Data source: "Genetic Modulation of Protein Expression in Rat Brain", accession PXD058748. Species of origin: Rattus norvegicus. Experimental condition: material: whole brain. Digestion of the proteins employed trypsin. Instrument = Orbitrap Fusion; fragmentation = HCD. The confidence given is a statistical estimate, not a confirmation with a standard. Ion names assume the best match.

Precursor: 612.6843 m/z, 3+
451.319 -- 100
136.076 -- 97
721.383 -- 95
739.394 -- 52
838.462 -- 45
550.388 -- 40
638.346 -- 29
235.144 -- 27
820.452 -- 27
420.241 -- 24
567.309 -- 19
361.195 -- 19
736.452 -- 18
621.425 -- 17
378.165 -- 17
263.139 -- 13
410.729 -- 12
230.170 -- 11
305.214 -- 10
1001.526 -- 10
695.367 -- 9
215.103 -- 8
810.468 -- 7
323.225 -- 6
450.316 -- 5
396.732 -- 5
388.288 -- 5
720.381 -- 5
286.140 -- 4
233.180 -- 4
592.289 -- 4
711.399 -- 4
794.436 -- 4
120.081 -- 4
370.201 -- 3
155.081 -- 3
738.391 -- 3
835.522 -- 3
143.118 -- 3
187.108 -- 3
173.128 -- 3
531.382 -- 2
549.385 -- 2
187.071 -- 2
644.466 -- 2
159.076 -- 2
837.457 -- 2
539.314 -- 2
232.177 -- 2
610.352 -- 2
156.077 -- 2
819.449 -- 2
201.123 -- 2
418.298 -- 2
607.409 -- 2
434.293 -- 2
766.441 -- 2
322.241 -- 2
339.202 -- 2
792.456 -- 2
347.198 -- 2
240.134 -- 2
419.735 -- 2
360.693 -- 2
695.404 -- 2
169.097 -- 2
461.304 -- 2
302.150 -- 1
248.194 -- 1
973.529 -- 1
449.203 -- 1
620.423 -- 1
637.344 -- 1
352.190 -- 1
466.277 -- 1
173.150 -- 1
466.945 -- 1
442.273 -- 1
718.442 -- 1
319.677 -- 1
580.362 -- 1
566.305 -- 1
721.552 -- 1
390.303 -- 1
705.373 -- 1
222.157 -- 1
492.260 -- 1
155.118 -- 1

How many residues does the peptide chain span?
Residues: 11.

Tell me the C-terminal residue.
That is lysine (K).

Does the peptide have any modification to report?
Yes, it bears a TMTpro tag on the N-terminus and a TMTpro tag on K11.

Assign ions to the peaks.
y1 +K(tmtpro) = 451.319 | y2 +V = 550.388 | y3 +A = 621.425 | y4 +D = 736.452 | y5 +V = 835.522 | b1 +(tmtpro)-D = 420.241 | b2 +F = 567.309 | b3 +A = 638.346 | b4 +T = 739.394 | b5 +V = 838.462 | b6 +Y = 1001.526 | y1-NH3 = 434.293 | y4-H2O = 718.442 | b4-H2O = 721.383 | b5-H2O = 820.452 | a2 = 539.314 | a3 = 610.352 | a4 = 711.399 | a5 = 810.468 | a6 = 973.529 | int(DA-CO) = 159.076 | int(TV-CO) = 173.128 | int(DA) = 187.071 | int(VD-CO) = 187.108 | int(TV) = 201.123 | int(VD) = 215.103 | int(VY-CO) = 235.144 | int(VY) = 263.139 | int(VDA) = 286.140 | int(YVD) = 378.165 | int(YVDA) = 449.203 | immonium F = 120.081 | immonium Y = 136.076 | intact tag = 305.214

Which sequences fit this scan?
- (tmtpro)-DFATVYVDAVK(tmtpro) (firm)

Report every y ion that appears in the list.
y1, y2, y3, y4 and y5.